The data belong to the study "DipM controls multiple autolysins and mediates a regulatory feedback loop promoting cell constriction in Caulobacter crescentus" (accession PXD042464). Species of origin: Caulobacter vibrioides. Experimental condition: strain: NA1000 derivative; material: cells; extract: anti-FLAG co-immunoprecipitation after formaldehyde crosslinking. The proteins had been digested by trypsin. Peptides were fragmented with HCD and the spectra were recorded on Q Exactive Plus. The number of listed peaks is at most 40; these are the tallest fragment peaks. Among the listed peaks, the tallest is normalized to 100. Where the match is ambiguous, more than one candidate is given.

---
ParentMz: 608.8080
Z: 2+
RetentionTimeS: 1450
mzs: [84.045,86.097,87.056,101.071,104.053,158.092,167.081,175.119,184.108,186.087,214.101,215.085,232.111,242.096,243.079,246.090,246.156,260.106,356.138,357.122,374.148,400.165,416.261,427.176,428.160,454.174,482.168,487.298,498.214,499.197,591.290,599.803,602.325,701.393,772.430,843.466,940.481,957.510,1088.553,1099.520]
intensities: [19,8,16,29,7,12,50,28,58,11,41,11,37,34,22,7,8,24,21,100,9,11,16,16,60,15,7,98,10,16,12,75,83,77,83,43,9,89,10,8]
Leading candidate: QMNAAVDAGLAR [99%]
PTMs: none
Calculated monoisotopic mass: 1215.6030 Da
Explained intensity: 83%
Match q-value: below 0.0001
Source protein: Uncharacterized protein (CCNA_03889, A0A0H3ICS0)
Location: 145-156
Protein's organism: Caulobacter vibrioides
Precursor neutral mass: 1215.601 Da
Order taken from the database: G9-L10
Fragment assignments:
175.119,y1
246.156,y2
416.261,y4
487.298,y5
602.325,y6
701.393,y7
772.430,y8
843.466,y9
957.510,y10
1088.553,y11
260.106,b2
374.148,b3
158.092,y1-NH3
940.481,y10-NH3
242.096,b2-H2O
243.079,b2-NH3
356.138,b3-H2O
357.122,b3-NH3
427.176,b4-H2O
428.160,b4-NH3
498.214,b5-H2O
499.197,b5-NH3
101.071,a1
232.111,a2
599.803,precursor-H2O(2+)
186.087,int(NA)
246.090,int(MN)
84.045,imm Q-NH3
86.097,imm L/I
87.056,imm N
104.053,imm M